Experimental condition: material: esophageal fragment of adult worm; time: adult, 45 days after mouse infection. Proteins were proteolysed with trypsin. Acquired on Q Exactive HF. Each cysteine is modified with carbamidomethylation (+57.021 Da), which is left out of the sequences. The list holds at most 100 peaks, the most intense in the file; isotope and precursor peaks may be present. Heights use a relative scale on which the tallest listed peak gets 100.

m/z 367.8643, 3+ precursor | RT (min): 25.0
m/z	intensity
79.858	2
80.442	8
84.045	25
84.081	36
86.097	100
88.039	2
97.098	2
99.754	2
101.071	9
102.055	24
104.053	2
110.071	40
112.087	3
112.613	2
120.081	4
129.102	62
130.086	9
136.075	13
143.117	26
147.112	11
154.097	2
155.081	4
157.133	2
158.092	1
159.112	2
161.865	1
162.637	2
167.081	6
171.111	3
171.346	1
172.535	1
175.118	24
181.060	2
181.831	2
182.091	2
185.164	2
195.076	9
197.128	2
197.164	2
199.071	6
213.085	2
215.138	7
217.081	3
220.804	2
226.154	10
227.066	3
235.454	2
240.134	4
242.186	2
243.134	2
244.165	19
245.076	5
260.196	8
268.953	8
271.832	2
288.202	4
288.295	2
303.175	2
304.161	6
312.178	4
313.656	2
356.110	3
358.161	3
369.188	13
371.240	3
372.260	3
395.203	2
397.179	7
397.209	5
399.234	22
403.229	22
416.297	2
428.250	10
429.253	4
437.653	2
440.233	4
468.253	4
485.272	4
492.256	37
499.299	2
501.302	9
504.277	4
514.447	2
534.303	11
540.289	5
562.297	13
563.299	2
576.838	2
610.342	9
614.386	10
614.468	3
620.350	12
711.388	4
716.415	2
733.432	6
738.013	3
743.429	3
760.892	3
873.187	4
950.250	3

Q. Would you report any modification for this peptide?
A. None to report.

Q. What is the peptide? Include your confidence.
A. {"RLEYHVER": "fairly confident, 95%"}

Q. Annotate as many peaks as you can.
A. 84.05 imm E-H2O, 86.10 imm L/I, 102.06 imm E, 110.07 imm H, 112.09 imm R-NH3, 136.08 imm Y, 158.09 y1-NH3+, 175.12 y1+, 304.16 y2+, 371.24 a3+, 399.23 b3+, 403.23 y3+, 534.30 a4+, 540.29 y4+, 562.30 b4+, 563.30 b4+ M+1
Probably co-isolated: LEDELEKPK/3 at m/z 367.53, with 147.11 y1+, 243.13 b2+, 244.17 y2+, 358.16 b3+, 372.26 y3+, 501.30 y4+, 614.39 y5+, 743.43 y6+